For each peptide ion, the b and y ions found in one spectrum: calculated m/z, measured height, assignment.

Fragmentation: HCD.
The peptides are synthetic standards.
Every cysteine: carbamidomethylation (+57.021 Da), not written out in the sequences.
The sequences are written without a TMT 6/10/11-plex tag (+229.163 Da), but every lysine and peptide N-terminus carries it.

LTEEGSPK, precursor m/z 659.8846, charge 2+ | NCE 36
343.2543(500) <b_1>
376.2757(200) <y_1>
444.3019(170) <b_2>
473.3285(999) <y_2>
560.3605(60) <y_3>
573.3445(280) <b_3>
617.3820(400) <y_4>
702.3871(330) <b_4>
746.4246(270) <y_5>
759.4086(210) <b_5>
846.4406(500) <b_6>
875.4672(180) <y_6>
976.5148(629) <y_7>

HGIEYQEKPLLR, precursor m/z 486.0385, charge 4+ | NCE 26
175.1190(70) <y_1>
184.1182(30) <b_1++>
212.6289(90) <b_2++>
249.6736(60) <y_4++>
269.1710(190) <b_3++>
333.6923(609) <b_4++>
367.2291(100) <b_1>
415.2239(150) <b_5++>
424.2506(380) <b_2>
425.9256(80) <y_8+++>
428.3025(250) <y_5++>
479.2532(140) <b_6++>
481.9380(140) <b_8+++>
492.8238(579) <y_6++>
498.3398(420) <y_4>
525.6417(40) <y_11+++>
537.3347(270) <b_3>
543.7745(60) <b_7++>
556.8531(699) <y_7++>
638.3848(999) <y_8++>
666.3773(360) <b_4>
702.9061(779) <y_9++>
722.4034(50) <b_8++>
759.4481(20) <y_10++>
829.4406(80) <b_5>

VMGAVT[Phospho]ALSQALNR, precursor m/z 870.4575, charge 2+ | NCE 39
175.1190(400) <y_1>
289.1619(90) <y_2>
329.2386(999) <b_1>
402.2459(60) <y_3>
460.2791(460) <b_2>
473.2831(130) <y_4>
517.3006(370) <b_3>
588.3377(569) <b_4>
601.3416(80) <y_5>
687.4061(310) <b_5>
688.3737(220) <y_6>
801.4577(160) <y_7>
872.4948(370) <y_8>

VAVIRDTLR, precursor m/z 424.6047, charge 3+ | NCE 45
175.1190(719) <y_1>
288.2030(90) <y_2>
329.2386(559) <b_1>
384.7683(50) <b_5++>
389.2507(310) <y_3>
400.2757(999) <b_2>
442.2818(100) <b_6++>
499.3441(350) <b_3>
504.2776(150) <y_4>
612.4282(20) <b_4>

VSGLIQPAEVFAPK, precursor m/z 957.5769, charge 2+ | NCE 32
329.2386(170) <b_1>
376.2757(70) <y_1>
416.2707(80) <b_2>
473.3285(999) <y_2>
544.3656(250) <y_3>
586.3762(340) <b_4>
691.4340(180) <y_4>
699.4603(420) <b_5>
790.5024(100) <y_5>
827.5188(719) <b_6>
919.5450(50) <y_6>
924.5716(10) <b_7>
990.5822(30) <y_7>
995.6087(50) <b_8>
1087.6349(460) <y_8>
1124.6512(120) <b_9>
1215.6935(120) <y_9>
1223.7197(110) <b_10>
1328.7776(70) <y_10>
1370.7881(110) <b_11>
1441.8252(190) <b_12>
1498.8831(20) <y_12>
1585.9152(50) <y_13>

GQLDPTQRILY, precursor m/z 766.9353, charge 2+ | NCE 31
287.1917(30) <b_1>
295.1652(20) <y_2>
415.2502(60) <b_2>
528.3343(50) <b_3>
563.3143(110) <b_8++>
564.3504(10) <y_4>
619.8564(60) <b_9++>
643.3613(999) <b_4>
676.3984(110) <b_10++>
692.4090(20) <y_5>
841.4617(30) <b_6>
890.5094(719) <y_7>
969.5203(10) <b_7>
1005.5364(20) <y_8>
1118.6205(10) <y_9>

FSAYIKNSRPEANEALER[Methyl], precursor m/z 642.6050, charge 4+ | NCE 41
189.1346(999) <y_1>
318.1772(50) <y_2>
377.2386(140) <b_1>
431.2613(70) <y_3>
464.2707(100) <b_2>
502.2984(230) <y_4>
509.3012(80) <b_9+++>
521.7618(40) <y_9++>
535.3077(250) <b_3>
584.6663(80) <b_11+++>
584.8602(210) <b_6++>
599.8124(10) <y_10++>
608.3454(30) <b_12+++>
624.0163(10) <y_14+++>
631.3409(80) <y_5>
641.8817(80) <b_7++>
646.3597(90) <b_13+++>
678.3707(30) <y_15+++>
685.3976(90) <b_8++>
689.3739(250) <b_14+++>
698.3711(250) <b_4>
700.3499(40) <y_12++>
702.0498(40) <y_16+++>
713.0529(130) <b_15+++>
731.0605(90) <y_17+++>
745.3839(80) <y_6>
750.7476(30) <b_16+++>
763.4482(20) <b_9++>
793.7618(50) <b_17+++>
811.4551(60) <b_5>
816.4210(150) <y_7>
878.9788(30) <y_13++>
935.5208(10) <y_14++>
945.4636(50) <y_8>
969.0359(20) <b_13++>
1017.0525(30) <y_15++>
1033.5573(60) <b_14++>
1042.5164(250) <y_9>
1052.5710(20) <y_16++>
1069.0758(30) <b_15++>
1096.0870(30) <y_17++>

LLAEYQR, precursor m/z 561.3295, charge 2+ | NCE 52
175.1190(769) <y_1>
303.1775(90) <y_2>
343.2543(999) <b_1>
456.3383(739) <b_2>
466.2408(120) <y_3>
527.3754(430) <b_3>
595.2834(20) <y_4>
656.4180(120) <b_4>
666.3206(30) <y_5>
779.4046(20) <y_6>

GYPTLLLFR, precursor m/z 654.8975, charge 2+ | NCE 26
175.1190(969) <y_1>
287.1917(240) <b_1>
322.1874(70) <y_2>
435.2714(90) <y_3>
450.2550(989) <b_2>
648.3555(120) <b_4>
761.4395(480) <b_5>
859.5400(999) <y_7>
874.5236(649) <b_6>
987.6076(679) <b_7>
1022.6033(130) <y_8>
1134.6760(480) <b_8>

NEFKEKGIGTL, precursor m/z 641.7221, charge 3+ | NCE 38
132.1019(150) <y_1>
233.1496(183) <y_2>
344.2131(644) <b_1>
473.2557(784) <b_2>
489.2946(376) <b_4++>
553.8160(483) <b_5++>
620.3242(301) <b_3>
652.4211(258) <y_8++>
725.9553(999) <y_9++>
732.4449(86) <b_6++>
760.9556(140) <b_7++>
790.4766(387) <y_10++>
817.5345(472) <y_6>
846.0084(97) <b_9++>
946.5771(247) <y_7>
977.5820(75) <b_4>
1106.6246(97) <b_5>

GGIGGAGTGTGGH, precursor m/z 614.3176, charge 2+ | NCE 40
156.0768(999) <y_1>
213.0982(490) <y_2>
270.1197(260) <y_3>
287.1917(170) <b_1>
344.2131(200) <b_2>
371.1674(110) <y_4>
428.1888(80) <y_5>
457.2972(130) <b_3>
514.3187(150) <b_4>
571.3401(230) <b_5>
642.3773(300) <b_6>
699.3987(220) <b_7>
800.4464(170) <b_8>
958.5155(110) <b_10>
1015.5370(150) <b_11>
1072.5585(130) <b_12>

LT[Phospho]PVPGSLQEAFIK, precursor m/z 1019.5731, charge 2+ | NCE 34
343.2543(470) <b_1>
376.2757(729) <y_1>
489.3598(350) <y_2>
524.2683(559) <b_2>
636.4282(280) <y_3>
659.8820(190) <y_10++>
707.4653(310) <y_4>
720.3895(440) <b_4>
757.9426(20) <y_12++>
817.4422(10) <b_5>
836.5079(150) <y_5>
874.4637(20) <b_6>
964.5665(130) <y_6>
1074.5798(20) <b_8>
1077.6505(80) <y_7>
1164.6826(60) <y_8>
1202.6383(20) <b_9>
1221.7041(20) <y_9>
1318.7568(969) <y_10>
1331.6809(20) <b_10>
1402.7180(20) <b_11>
1417.8252(40) <y_11>
1514.8781(999) <y_12>
1549.7865(20) <b_12>
1662.8705(20) <b_13>